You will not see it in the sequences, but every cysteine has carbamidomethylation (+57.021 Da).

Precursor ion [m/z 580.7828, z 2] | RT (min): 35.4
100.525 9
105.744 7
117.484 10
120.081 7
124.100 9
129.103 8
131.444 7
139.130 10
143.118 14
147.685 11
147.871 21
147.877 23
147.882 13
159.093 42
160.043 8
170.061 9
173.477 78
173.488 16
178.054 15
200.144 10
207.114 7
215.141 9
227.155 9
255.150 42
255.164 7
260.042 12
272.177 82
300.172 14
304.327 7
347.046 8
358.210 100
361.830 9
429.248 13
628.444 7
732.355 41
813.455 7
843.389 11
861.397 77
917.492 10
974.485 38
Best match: WLESSEAPGGK 99%
PTMs: none; Chemical formula: C51H77N13O18; Error: +0.1 ppm; Bonds covered: 5 of 10; Source protein: Cytochrome c oxidase subunit 2 (DVU_1812, Q72B26); Taxon: Nitratidesulfovibrio vulgaris
Peak assignments: 358.210 = y4, 272.177 = a2, 861.397 = y9, 159.093 = imm(W), 732.355 = y8, 974.485 = y10, 300.172 = b2, 429.248 = y5, 843.389 = y9-H2O, 129.103 = y1-H2O

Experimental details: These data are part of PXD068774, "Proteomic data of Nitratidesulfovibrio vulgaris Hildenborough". The sample comes from Nitratidesulfovibrio vulgaris str. Hildenborough. Sample details: strain: Hildenborough DSM 644; material: whole cell pellet; treatment: no sulfamethoxazole; dose: 0 µM; medium: hydrogen, acetate, sulfate; time: day 31, late stationary phase; extract: tryptic digest of crude extract. Digested with trypsin. Instrument: Orbitrap Fusion (fragmentation by HCD).